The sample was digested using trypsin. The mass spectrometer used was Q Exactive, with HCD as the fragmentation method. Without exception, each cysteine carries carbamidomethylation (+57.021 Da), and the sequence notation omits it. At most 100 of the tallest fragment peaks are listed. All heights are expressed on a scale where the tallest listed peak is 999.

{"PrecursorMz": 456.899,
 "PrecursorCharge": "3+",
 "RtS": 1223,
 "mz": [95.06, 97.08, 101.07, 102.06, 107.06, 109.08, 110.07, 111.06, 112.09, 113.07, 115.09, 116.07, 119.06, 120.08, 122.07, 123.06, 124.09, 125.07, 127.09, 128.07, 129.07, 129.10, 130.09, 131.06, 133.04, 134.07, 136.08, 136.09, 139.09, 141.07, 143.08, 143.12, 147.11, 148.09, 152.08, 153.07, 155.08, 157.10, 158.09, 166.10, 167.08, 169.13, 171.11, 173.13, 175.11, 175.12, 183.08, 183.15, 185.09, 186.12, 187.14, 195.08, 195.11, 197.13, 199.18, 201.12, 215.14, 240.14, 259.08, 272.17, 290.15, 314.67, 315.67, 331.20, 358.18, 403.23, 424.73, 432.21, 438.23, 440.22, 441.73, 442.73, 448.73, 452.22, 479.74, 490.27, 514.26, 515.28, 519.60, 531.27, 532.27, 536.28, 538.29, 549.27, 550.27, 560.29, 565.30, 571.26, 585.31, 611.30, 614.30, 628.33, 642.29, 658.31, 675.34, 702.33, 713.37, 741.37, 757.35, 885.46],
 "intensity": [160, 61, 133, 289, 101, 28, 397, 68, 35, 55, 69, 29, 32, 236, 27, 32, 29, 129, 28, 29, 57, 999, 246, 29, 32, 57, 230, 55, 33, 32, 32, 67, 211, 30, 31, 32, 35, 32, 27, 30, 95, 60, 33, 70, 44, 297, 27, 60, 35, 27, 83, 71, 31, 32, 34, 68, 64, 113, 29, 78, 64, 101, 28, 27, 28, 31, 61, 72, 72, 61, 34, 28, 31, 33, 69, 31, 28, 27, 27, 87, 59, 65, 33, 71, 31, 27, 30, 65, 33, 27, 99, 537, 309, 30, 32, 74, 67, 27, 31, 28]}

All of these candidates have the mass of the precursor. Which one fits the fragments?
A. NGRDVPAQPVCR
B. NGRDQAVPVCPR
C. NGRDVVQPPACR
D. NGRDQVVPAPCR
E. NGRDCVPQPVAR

B; NGRDQAVPVCPR. Counting the matched b and y ions gives 2 for A, 9 for B, 1 for C, 3 for D and 1 for E.

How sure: firm, 99%
Peak labels: 628.33 (y5) | 642.29 (b6) | 175.12 (y1) | 101.07 (imm Q) | 314.67 (y5^2+) | 614.30 (a6) | 531.27 (y4) | 272.17 (y2) | 432.21 (y3) | 713.37 (a7) | 571.26 (b5) | 112.09 (imm R-17) | 133.04 (imm C(cam)) | 741.37 (b7) | 158.09 (y1-17) | 611.30 (y5-17)